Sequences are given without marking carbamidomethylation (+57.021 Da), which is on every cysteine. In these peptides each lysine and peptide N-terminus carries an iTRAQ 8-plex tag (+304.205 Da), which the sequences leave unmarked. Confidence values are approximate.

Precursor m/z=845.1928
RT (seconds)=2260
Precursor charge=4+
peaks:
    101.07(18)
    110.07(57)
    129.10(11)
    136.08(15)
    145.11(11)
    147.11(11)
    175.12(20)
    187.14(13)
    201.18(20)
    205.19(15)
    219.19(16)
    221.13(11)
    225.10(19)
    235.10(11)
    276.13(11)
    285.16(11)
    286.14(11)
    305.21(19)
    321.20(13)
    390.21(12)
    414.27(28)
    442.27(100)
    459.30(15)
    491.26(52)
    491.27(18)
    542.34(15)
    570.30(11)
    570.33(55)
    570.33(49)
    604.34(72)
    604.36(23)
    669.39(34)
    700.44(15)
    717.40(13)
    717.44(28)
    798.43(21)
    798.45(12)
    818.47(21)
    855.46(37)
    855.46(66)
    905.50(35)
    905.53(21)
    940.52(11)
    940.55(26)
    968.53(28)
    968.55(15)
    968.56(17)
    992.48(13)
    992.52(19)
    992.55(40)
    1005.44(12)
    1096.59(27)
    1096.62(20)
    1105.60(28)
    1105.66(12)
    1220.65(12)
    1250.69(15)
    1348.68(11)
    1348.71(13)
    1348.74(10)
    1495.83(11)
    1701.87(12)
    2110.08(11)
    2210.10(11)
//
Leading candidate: HQVEGLQATFSGVHSFQDLSSTILTQSR [99%]
PTMs: only the fixed ones
Molecular formula: C140[13C]7H233N42[15N]O48
Mass error: +3.0 ppm
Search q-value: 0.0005
Source protein: Perilipin (PLIN3, A0ABI8AS21)
Position in protein: 374-401
Taxon: Felis catus
Measured neutral mass: 3376.742 Da
Peak assignments:
- y1, 175.12
- y3, 390.21
- y4, 491.26
- y5, 604.34
- y6, 717.44
- y7, 818.47
- y8, 905.50
- y9, 992.55
- y10, 1105.60
- y11, 1220.65
- y12, 1348.71
- y19, 2110.08
- b1, 442.27
- b2, 570.33
- b3, 669.39
- b4, 798.43
- b5, 855.46
- b6, 968.55
- b7, 1096.59
- y15-H2O, 1701.87
- b9-H2O, 1250.69
- a1, 414.27
- a2, 542.34
- a6, 940.55
- internal-HS, 225.10
- internal-FQ, 276.13
- internal-VEG, 286.14
- immonium Q, 101.07
- immonium H, 110.07

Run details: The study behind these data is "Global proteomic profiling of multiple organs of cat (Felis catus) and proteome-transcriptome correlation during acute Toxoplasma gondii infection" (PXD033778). The origin of the sample is Felis catus. Recorded for this sample: time: 7 days post-infection. The proteins had been digested by trypsin. The instrument used was TripleTOF 5600.